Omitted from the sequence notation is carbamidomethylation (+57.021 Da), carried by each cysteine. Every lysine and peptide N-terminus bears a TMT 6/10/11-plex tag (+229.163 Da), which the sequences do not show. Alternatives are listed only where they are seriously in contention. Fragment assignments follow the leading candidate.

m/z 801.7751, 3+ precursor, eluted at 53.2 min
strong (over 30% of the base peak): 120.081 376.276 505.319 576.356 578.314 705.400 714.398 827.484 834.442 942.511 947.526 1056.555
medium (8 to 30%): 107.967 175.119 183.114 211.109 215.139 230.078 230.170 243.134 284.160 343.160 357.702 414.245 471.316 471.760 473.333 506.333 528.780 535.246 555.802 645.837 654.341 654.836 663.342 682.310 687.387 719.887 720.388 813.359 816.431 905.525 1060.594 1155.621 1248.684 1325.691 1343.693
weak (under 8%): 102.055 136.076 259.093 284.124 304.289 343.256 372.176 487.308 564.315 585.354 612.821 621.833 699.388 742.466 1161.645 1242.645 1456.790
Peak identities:
mz,ion
102.06,imm(E)
215.14,TL internal
230.08,DN internal
230.17,intact tag
243.13,EL internal
259.09,EE internal
343.16,LDN internal
343.26,b1
372.18,LEE internal
376.28,y1
471.32,b2
487.31,y2-H2O
505.32,y2
576.36,y3
585.35,b3
687.39,y4-H2O
705.40,y4
714.40,b4
816.43,y5-H2O
827.48,b5
834.44,y5
942.51,b6
947.53,y6
1056.56,b7
1155.62,b8
1242.65,b9
1248.68,y9
1325.69,b10-H2O
1343.69,b10
1456.79,b11
Rank 1: LQNELDNVSTLLEEAEK (prob. 0.99)
Molecular formula: C98[13C]8H177N23[15N]2O37
Calculated monoisotopic mass: 2402.2946 Da
Error: +3.7 ppm
Intensity explained: 66%
Cleavages seen: 16 of 16
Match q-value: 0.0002
From protein: Myosin-10 (Myh10, Q9JLT0)
Organism: Rattus norvegicus
Measured neutral mass: 2402.303 Da

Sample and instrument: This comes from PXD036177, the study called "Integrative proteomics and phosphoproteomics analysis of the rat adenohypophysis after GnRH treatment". Species of origin: Rattus norvegicus. Sample conditions: material: adenohypophysis; multiplexed conditions: negative control and GnRH (gonadorelin) treated. Digest: trypsin. Precursors were fragmented using HCD; instrument: Q Exactive HF.